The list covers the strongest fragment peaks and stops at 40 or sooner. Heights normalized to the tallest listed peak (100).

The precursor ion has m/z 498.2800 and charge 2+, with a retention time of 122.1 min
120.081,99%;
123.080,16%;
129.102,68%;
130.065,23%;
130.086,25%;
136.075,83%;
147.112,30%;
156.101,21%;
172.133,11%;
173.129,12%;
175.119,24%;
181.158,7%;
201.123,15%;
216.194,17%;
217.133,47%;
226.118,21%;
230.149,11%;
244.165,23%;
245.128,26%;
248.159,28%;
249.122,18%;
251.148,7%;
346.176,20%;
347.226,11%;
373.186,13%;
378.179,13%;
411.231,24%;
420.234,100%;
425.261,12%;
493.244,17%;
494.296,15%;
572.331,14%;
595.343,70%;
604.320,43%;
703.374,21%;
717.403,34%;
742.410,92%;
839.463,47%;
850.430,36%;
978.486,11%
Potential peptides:
1) (+43.01)-LPFTFVTK (almost certain, 99%)
Theoretical neutral mass: 994.5488 Da
Error: -3.3 ppm
Neutral mass: 994.545 Da
Order taken from the database: none
Annotation: y1 +K at 147.11, y2 +T at 248.16, y3 +V at 347.23, y4 +F at 494.30, y5 +T at 595.34, y6 +F at 742.41, y7 +P at 839.46, y7++ at 420.23, y1-NH3 at 130.09, y2-H2O at 230.15, y7-H2O++ at 411.23, a1 at 129.10, int VT-CO at 173.13, int VT at 201.12, int PF-CO at 217.13, int PF at 245.13, int FT at 249.12, int PFT at 346.18, int PFTF at 493.24, imm F at 120.08

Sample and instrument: Sample species: Homo sapiens. Sample conditions: run type: fraction series; strain: HEK293; material: cells; dose: 1 mg peptide; fraction: 04. Enzyme: trypsin. Dissociation method: HCD.